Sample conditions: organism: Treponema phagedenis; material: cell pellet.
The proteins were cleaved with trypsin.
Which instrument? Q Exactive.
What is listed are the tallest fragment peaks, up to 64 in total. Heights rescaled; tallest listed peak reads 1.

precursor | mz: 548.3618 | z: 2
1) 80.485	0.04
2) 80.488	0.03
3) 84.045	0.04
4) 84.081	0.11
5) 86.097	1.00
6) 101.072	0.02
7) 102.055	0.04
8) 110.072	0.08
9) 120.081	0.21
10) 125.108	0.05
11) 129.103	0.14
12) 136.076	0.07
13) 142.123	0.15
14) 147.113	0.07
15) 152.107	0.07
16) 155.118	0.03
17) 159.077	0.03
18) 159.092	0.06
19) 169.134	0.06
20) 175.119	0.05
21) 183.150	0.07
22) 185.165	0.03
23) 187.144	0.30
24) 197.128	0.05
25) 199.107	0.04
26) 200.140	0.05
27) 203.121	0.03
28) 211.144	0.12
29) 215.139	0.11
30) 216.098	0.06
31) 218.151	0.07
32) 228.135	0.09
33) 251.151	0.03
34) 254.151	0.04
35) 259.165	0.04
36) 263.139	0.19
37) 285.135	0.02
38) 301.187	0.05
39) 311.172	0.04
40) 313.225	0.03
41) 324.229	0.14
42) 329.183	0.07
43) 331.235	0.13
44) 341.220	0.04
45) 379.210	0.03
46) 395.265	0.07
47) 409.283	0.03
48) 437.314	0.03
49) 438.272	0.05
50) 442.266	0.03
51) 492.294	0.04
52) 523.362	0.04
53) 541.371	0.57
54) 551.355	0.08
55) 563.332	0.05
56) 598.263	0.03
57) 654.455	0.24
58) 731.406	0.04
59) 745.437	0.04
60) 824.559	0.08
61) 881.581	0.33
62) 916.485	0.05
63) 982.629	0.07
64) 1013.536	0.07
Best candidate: LTGGILPIIAK
P(correct): 50%
Runners-up: LTGGLLPILAK [50%]
Observed mass: 1094.709 Da
Interpreted peaks (top candidate): y1 +K = 147.11; y2 +A = 218.15; y3 +I = 331.24; y5 +PI = 541.37; y6 +L = 654.46; y8 +GI = 824.56; y9 +G = 881.58; y10 +T = 982.63; b2 +LT = 215.14; b4 +GG = 329.18; b5 +I = 442.27; y1-H2O = 129.10; y2-H2O = 200.14; y3-H2O = 313.23; b2-H2O = 197.13; b3-H2O = 254.15; b4-H2O = 311.17; a2 = 187.14; a4 = 301.19; internal-TG = 159.08; internal-LP-CO = 183.15; internal-LP = 211.14; internal-TGG = 216.10; internal-GGI = 228.14; internal-ILP = 324.23; internal-GGIL = 341.22; internal-PIIA = 395.27; internal-ILPI = 437.31; K-NH3 immonium = 84.08; L/I immonium = 86.10